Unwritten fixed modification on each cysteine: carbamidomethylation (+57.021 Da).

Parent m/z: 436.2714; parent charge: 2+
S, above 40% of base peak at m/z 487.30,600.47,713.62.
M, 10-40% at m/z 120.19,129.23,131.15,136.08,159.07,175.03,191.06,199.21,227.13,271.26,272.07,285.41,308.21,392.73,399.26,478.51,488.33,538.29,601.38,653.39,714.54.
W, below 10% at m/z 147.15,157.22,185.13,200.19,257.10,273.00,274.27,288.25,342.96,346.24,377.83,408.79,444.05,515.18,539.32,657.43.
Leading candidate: SALIAQLR (firm)
Intensity explained: 59%
Cleavages seen: 6 of 7
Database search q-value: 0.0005
Measured neutral mass: 870.528 Da
Order not shown by the fragments: A5-Q6
Peak labels: 175.03 is y1 +R | 288.25 is y2 +L | 487.30 is y4 +AQ | 600.47 is y5 +I | 713.62 is y6 +L | 392.73 is y7(2+) +A | 159.07 is b2 +SA | 272.07 is b3 +L | 271.26 is y2-17 | 399.26 is y3-17 | 131.15 is a2 | 488.33 is y4 isotope | 601.38 is y5 isotope | 714.54 is y6 isotope

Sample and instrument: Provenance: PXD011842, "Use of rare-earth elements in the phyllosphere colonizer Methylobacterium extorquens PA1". The biological source of the sample is Methylorubrum extorquens PA1. Sample details: strain: PA1; material: bacterial cells. Cleaved with trypsin. The mass spectrometer used was Orbitrap Fusion, with HCD as the fragmentation method. Expect fragment mass errors of up to 0.5 m/z.